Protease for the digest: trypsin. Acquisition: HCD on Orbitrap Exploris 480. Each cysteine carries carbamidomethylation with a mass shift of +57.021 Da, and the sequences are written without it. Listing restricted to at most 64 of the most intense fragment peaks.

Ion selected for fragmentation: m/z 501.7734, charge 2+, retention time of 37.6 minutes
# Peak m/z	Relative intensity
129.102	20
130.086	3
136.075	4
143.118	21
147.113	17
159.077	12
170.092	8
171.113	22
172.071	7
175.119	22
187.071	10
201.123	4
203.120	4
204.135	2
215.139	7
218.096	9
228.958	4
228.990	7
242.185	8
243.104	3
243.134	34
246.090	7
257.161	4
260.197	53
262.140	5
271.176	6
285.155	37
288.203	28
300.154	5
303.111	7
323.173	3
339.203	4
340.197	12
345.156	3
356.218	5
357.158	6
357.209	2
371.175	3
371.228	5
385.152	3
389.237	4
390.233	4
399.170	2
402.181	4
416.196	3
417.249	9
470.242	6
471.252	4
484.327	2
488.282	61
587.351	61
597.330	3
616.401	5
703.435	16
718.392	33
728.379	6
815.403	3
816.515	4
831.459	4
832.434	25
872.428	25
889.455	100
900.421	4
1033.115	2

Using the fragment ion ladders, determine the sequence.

The uncharged mass of the precursor at m/z 501.7734 (2+) is 1001.532 Da.

Take water plus a proton (19.018) as the start and read the y series from the C-terminus:
y1 175.119: +156.101 = R
y2 288.203: +113.084 = L/I
y3 417.249: +129.046 = E
y4 488.282: +71.033 = A
y5 587.351: +99.069 = V
y6 718.392: +131.041 = M
y7 832.434: +114.042 = N
y8 889.455: +57.021 = G
Gap between the last y ion and the whole peptide (MH+): 113.08 = L/I

b series, read from the N-terminus, beginning at a proton (1.007):
b2 171.113: +170.106 = a gap that could be A + V, or G + L/I
b3 285.155: +114.042 = N
b4 416.196: +131.041 = M

The matching sequence is IGNMVAELR, which has a calculated mass of 1001.533 Da. The ladders do not distinguish L from I.

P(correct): 0.99
Labelled peaks: {"y1+": 175.119, "y2+": 288.203, "y3+": 417.249, "y4+": 488.282, "y5+": 587.351, "y6+": 718.392, "y7+": 832.434, "y8+": 889.455, "b2+": 171.113, "b3+": 285.155, "b4+": 416.196, "y2-NH3+": 271.176, "y4-NH3+": 471.252, "y7-NH3+": 815.403, "y8-NH3+": 872.428, "b4-NH3+": 399.170, "a2+": 143.118, "a3+": 257.161, "internal GN": 172.071, "internal EL-CO": 215.139, "internal NM-CO": 218.096, "internal EL": 243.134, "internal NM": 246.090, "internal VAE": 300.154, "internal GNM": 303.111, "internal NMV": 345.156, "internal GNMV": 402.181}